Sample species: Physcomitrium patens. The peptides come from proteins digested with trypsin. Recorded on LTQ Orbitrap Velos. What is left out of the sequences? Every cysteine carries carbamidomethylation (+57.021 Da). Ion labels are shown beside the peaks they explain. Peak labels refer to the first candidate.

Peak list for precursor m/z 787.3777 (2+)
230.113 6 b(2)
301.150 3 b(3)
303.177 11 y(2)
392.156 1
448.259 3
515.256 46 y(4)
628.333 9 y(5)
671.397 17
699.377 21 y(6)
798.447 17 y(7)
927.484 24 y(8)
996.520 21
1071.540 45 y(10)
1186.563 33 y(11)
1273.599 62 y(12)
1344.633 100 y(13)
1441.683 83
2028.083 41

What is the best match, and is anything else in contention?
TQASDGSEVAIPDQR - 0.99

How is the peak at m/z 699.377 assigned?
m/z 699.377 represents y(6), namely the last 6 residues (AIPDQR), charge 1+.

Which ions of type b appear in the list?
b2 and b3.

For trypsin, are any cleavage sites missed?
Zero.